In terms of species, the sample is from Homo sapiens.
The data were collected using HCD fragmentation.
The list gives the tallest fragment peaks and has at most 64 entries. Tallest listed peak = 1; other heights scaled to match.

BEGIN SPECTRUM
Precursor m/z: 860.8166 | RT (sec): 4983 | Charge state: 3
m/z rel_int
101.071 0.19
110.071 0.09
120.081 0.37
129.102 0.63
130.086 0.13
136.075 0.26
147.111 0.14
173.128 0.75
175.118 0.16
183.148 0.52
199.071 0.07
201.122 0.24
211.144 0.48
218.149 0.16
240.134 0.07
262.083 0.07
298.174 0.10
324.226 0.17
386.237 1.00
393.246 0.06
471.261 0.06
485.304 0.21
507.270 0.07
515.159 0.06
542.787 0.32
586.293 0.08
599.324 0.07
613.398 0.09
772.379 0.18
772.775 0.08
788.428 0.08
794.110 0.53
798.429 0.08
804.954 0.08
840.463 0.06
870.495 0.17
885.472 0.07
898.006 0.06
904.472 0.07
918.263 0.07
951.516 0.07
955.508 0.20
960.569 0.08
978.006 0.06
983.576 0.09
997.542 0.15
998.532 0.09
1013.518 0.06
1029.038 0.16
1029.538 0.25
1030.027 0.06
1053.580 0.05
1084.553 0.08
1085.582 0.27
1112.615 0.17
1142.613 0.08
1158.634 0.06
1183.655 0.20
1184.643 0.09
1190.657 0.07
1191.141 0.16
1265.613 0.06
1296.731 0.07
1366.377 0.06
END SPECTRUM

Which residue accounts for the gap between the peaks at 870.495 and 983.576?
Observed difference: 113.081. Matching residue: leucine or isoleucine (L/I). Residue mass: 113.084.

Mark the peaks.
147.111 is y1, 218.149 is y2, 386.237 is y4, 485.304 is y5, 613.398 is y6, 870.495 is y8, 983.576 is y9, 1112.615 is y10, 1183.655 is y11, 1296.731 is y12, 804.954 is y15++, 898.006 is y17++, 955.508 is y18++, 1029.038 is y19++, 1190.657 is y22++, 201.122 is b2, 298.174 is b3, 1085.582 is b10, 129.102 is y1-H2O, 130.086 is y1-NH3, 393.246 is b4-H2O, 173.128 is a2, 240.134 is int(PAA), 324.226 is int(LPL), 471.261 is int(PLLM[+15.9949]), 101.071 is imm. Q, 1029.538 is y19++ 13C

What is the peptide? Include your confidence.
SLPLLM[+15.9949]DSVIQALAELEQKVPAAK
P(correct): 99%

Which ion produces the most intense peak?
m/z 386.237 corresponds to y4, i.e. the last 4 residues (PAAK), charge 1+.

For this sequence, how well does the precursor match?
Using the theoretical m/z of 860.8154, one obtains an error of +1.4 ppm.

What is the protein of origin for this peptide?
N-acetylmuramoyl-L-alanine amidase (PGLYRP2, Q96PD5), residues 22 to 45.